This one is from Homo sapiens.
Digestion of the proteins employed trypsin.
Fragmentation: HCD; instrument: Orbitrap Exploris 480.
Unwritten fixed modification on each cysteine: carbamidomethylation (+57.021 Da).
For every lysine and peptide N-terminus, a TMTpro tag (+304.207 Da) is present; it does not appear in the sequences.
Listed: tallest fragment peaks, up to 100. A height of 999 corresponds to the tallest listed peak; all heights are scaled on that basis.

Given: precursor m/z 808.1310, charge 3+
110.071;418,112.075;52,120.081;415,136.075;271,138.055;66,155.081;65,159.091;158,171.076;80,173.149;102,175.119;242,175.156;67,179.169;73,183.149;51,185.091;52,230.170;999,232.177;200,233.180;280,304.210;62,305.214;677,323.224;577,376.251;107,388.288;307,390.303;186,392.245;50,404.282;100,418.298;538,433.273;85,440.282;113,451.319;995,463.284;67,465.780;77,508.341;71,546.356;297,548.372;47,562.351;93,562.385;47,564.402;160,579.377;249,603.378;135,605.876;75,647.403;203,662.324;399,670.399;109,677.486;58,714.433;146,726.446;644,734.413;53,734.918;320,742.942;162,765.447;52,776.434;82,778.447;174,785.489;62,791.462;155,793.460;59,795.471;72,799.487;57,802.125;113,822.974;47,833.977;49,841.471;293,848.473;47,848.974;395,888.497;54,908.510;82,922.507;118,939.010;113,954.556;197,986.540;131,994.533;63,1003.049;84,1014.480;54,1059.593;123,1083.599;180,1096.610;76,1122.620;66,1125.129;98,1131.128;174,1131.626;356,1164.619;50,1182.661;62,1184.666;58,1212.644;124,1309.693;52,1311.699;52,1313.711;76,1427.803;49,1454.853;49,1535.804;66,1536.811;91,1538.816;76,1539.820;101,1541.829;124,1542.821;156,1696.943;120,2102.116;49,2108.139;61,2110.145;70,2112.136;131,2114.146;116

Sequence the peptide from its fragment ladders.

The neutral mass of the precursor (m/z 808.1310, 3+) is 2421.371 Da.

Stepping through the y ions from the C-terminus, beginning from water plus a proton (19.018):
y1 451.319: +432.301 = K(+304.21)
y2 579.377: +128.058 = Q
y3 726.446: +147.069 = F
y4 841.471: +115.025 = D
y5 954.556: +113.085 = L/I
y6 1083.599: +129.043 = E
y7 1212.644: +129.045 = E
From the last y ion to the intact peptide (MH+): 1209.73 = a gap, left open

The b ladder begins at 1.007 (a proton) and is read from the N-terminus:
b1 418.298: +417.291 = L/I with the terminal +304.21
b2 546.356: +128.058 = Q
b3 647.403: +101.047 = T
b4 778.447: +131.044 = M
b? 1696.943: +918.496 = a gap, left open
Last b -> MH+ - H2O (whole peptide): 707.42 = a gap, left open

Between the cleavages of b 778.447 and y 1212.644, by the precursor mass: 432.29 = K(+304.21)

The matched sequence, LQTMKEELDFQK, has a theoretical mass of 2421.376 Da. The masses do not tell L from I, so that choice is not read from the ladders.

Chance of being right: 0.99
Ions assigned: y(1) at 451.319 | cleaved tag at 305.214 | y(3) at 726.446 | b(1) at 418.298 | immonium F at 120.081 | b(9) 2+ at 848.974 | b(7) 2+ at 734.918 | b(2) at 546.356 | y(4) at 841.471 | y(2) at 579.377 | b(3) at 647.403 | y(5) at 954.556 | a(1) at 390.303 | y(6) at 1083.599 | b(4) at 778.447 | b(8) 2+ at 791.462 | b(11) 2+ at 986.540 | y(7) at 1212.644 | b(9) at 1696.943 | b(10) 2+ at 922.507 | y(10) 2+ at 939.010 | precursor-H2O 3+ at 802.125 | b(6) 2+ at 670.399 | y(2)-NH3 at 562.351 | y(11) 2+ at 1003.049 | b(5) 2+ at 605.876 | y(11)-NH3 2+ at 994.533 | int. QTMK at 793.460 | y(9) 2+ at 888.497 | y(8) 2+ at 822.974